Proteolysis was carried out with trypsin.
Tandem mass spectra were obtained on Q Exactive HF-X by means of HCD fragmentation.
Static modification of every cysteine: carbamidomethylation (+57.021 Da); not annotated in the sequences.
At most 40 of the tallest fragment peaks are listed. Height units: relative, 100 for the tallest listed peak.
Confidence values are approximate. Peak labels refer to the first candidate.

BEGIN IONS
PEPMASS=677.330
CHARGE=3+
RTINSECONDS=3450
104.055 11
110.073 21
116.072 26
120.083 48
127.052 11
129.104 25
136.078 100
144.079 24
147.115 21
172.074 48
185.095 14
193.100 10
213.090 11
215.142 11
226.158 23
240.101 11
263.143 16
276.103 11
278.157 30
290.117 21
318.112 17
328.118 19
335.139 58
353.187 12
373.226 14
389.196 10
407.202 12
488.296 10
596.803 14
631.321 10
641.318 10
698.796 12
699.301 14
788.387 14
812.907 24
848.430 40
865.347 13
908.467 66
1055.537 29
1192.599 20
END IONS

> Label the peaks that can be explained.
Imm-M = 104.055, Imm-H = 110.073, Imm-F = 120.083, y1-H2O = 129.104, Imm-Y = 136.078, a2 = 144.079, y1 = 147.115, b2 = 172.074, internal-PS = 185.095, internal-TL = 215.142, y2 = 278.157, b3-NH3 = 318.112, b3 = 335.139, y3 = 407.202, y10(2+) = 596.803, internal-PSFAVE = 631.321, y14(2+) = 812.907, y15(2+) = 848.430, y8 = 908.467, y9 = 1055.537, y10 = 1192.599

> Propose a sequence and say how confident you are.
NGYASTLMHFPSFAVEMK [99%]

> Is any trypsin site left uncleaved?
None present.

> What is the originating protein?
Primosomal protein DnaI (dnaI, A0AAW8RCI9, Carnobacterium divergens), residues 184 to 201; it is shared, with other genes numbering 1.

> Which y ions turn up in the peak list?
y1, y2, y3, y8, y9, y10, y14 and y15.

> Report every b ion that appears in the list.
b2 and b3.